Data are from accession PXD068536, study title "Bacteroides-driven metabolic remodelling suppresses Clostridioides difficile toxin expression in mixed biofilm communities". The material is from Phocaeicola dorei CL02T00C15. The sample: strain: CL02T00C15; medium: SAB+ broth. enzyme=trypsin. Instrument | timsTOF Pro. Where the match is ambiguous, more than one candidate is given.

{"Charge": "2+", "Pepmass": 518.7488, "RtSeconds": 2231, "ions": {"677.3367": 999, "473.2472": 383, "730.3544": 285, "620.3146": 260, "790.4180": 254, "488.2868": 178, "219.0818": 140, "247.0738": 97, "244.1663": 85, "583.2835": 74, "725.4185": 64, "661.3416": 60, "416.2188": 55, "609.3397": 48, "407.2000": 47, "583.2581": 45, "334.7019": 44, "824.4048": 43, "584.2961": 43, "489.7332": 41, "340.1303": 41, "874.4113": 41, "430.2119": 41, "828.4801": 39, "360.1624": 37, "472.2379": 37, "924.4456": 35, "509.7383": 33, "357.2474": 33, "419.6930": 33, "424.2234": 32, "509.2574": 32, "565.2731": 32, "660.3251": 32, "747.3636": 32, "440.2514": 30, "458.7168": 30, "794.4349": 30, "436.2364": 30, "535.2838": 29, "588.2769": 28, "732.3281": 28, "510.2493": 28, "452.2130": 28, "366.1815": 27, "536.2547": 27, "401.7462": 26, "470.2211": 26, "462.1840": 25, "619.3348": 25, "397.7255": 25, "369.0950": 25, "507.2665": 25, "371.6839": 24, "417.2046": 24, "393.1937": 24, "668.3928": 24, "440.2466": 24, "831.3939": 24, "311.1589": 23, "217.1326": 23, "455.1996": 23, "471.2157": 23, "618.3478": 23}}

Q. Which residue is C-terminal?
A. It is arginine (R).

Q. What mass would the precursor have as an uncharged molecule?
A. (m/z − 1.00728) × 2 = 1035.483 Da.

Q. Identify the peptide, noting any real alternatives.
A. DMIGFGGSPR
Match confidence: firm

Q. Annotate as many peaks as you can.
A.
a2	219.08
b2	247.07
b3	360.16
y4	416.22
y5	473.25
parent-H2O(2+)	509.74
y6	620.31
y7	677.34
y8	790.42

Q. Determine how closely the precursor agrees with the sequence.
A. Calculated m/z: 518.7477; error: +2.2 ppm.

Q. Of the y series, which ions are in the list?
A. y4, y5, y6, y7 and y8.

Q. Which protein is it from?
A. AAA family ATPase (E1J06_10575, A0AAX2R505), residues 257 to 266; the same sequence is also encoded elsewhere (other genes: 1).